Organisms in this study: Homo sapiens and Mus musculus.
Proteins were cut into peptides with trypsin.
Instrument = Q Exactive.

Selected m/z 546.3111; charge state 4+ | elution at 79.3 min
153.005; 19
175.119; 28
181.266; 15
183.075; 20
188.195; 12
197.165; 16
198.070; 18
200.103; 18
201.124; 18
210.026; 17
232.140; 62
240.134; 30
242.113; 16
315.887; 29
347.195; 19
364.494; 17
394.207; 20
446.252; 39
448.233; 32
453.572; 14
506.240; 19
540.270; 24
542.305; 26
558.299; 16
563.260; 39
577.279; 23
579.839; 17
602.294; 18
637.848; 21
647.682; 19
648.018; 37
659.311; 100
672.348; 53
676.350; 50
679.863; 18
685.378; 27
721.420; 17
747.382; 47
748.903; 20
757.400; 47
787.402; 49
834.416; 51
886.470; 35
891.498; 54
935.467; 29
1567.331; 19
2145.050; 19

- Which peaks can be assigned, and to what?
  175.119 y1+, 232.140 y2+, 602.294 y6+, 659.311 y7+, 787.402 y8+, 394.207 y8++, 886.470 y9+, 558.299 y11++, 672.348 y13++, 757.400 y15++, 647.682 y19+++, 685.378 y20+++, 648.018 y19+++ M+1

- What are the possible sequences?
  KLAVEKGIDLTQVKGTGPDGR
Estimated probability: 99%